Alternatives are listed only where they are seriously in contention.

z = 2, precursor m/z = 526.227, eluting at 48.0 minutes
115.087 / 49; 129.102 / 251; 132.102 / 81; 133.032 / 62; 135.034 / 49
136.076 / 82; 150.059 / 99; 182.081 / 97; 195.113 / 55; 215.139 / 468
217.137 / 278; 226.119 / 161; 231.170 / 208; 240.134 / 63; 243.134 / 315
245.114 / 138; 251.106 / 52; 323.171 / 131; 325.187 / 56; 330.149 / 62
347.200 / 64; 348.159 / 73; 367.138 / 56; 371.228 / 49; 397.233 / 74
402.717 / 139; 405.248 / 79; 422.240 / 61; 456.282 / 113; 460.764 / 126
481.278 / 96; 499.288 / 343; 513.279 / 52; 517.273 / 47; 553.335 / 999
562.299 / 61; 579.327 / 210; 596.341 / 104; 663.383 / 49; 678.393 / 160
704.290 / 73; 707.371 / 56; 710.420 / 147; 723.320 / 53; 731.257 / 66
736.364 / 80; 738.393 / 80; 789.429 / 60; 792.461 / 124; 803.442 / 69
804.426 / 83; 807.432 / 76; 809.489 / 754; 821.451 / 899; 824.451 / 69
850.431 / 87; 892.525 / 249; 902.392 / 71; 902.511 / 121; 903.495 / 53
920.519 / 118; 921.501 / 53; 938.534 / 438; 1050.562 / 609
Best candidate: MIESQDPTM (90%)
Formula: C42H70N10O17S2 | Share of listed intensity explained: 7% | Bond coverage: 3 of 8 | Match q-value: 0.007 | Protein match: 26S proteasome non-ATPase regulatory subunit 5 (PSMD5, Q16401) | Position in protein: 303-311 | Protein's organism: Homo sapiens | Residues the ladder does not order: M1-D6
Fragment assignments: y1+ at 150.059, a2+ at 217.137, y2+ at 251.106, y3-H2O+ at 330.149, y3+ at 348.159, b6+ at 704.290, b8+ at 902.392
Likely also present: IEKQPPQVL [z=2] - y1+ at 132.102, y2+ at 231.170, b2+ at 243.134, b3+ at 371.228, y4+ at 456.282, b4+ at 499.288, y5+ at 553.335, b5+ at 596.341, y7+ at 809.489, b7+ at 821.451, b8+ at 920.519, y8+ at 938.534

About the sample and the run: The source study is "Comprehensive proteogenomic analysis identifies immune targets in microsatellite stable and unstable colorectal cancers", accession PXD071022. Biological source: Homo sapiens. Experimental condition: material: primary tumor tissue (large intestine); clinical group: colorectal adenocarcinoma; extract: HLA class I peptides (W6/32 immunoprecipitation). The samples were not digested with a protease. Spectrometer: Orbitrap Ascend.